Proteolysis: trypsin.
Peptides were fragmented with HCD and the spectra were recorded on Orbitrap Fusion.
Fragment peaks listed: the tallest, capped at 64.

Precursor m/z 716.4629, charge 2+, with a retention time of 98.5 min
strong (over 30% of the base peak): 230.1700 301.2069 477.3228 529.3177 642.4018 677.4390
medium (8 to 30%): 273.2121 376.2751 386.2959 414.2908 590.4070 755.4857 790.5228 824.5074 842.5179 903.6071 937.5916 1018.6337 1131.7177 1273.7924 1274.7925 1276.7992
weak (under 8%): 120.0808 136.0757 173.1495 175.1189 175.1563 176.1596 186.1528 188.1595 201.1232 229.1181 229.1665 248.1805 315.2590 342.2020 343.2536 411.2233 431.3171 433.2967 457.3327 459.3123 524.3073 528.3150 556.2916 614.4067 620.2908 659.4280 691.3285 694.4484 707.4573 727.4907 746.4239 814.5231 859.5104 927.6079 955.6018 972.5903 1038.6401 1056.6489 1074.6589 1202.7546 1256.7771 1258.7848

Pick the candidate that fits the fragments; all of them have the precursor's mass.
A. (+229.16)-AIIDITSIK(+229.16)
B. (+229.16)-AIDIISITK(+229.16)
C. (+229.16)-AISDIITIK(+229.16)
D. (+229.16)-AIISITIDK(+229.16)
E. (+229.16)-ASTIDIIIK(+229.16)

B fits best.

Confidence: 0.99
Peaks accounted for:
376.2751 y1
477.3228 y2
590.4070 y3
677.4390 y4
790.5228 y5
903.6071 y6
1018.6337 y7
1131.7177 y8
301.2069 b1
414.2908 b2
529.3177 b3
642.4018 b4
755.4857 b5
842.5179 b6
955.6018 b7
1056.6489 b8
459.3123 y2-H2O
659.4280 y4-H2O
824.5074 b6-H2O
937.5916 b7-H2O
1038.6401 b8-H2O
273.2121 a1
386.2959 a2
614.4067 a4
727.4907 a5
814.5231 a6
927.6079 a7
707.4573 p-H2O++
201.1232 internal IS
229.1181 internal ID
342.2020 internal IDI
230.1700 cleaved tag